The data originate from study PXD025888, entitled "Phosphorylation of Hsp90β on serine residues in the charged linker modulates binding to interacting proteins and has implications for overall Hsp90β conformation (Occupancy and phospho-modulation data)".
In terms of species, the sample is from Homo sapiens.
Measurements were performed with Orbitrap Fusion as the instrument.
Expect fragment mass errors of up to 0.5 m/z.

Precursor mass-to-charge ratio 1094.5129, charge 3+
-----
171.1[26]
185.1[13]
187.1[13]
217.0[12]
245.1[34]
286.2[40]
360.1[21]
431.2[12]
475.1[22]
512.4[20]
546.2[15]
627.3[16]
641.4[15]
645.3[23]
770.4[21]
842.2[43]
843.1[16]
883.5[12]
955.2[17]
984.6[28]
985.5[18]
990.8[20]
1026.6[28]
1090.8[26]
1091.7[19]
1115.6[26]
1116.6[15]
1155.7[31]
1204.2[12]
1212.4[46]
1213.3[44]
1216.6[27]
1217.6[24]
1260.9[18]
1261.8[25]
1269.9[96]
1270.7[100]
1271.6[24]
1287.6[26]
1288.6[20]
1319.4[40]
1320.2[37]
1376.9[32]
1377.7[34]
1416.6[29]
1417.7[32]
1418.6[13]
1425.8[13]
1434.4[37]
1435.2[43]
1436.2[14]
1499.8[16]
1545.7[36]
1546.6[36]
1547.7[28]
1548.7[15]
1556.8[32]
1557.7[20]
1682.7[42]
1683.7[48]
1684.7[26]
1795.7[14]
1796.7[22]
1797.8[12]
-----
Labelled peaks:
y1	185.1
y4	512.4
y5	641.4
y6	770.4
y7	883.5
y8	984.6
y9	1115.6
y10	1216.6
y11	1287.6
y12	1416.6
y13	1545.7
y14	1682.7
y14++	842.2
y15	1795.7
y17++	990.8
y19++	1090.8
y21++	1212.4
y22++	1269.9
y23++	1319.4
y24++	1376.9
y25++	1434.4
b2	171.1
b6	645.3
b6-H2O	627.3
y2 or b3	286.2
y16++ or b9-H2O	955.2
y8 M+1	985.5
y9 M+1	1116.6
y10 M+1	1217.6
y11 M+1	1288.6
y13 M+1	1546.6
y14 M+1	1683.7
Assignment: VADEDDVDNEEAALLHEEATMTIEELLTR[+10.0083]
How sure: 0.99
Other possibilities: nothing close
Modified residues: a heavy SILAC label on R29; Formula: C130[13C]6H219N31[15N]4O56S; Protein match: Protein phosphatase 1G (PPM1G, O15355); Organism: Homo sapiens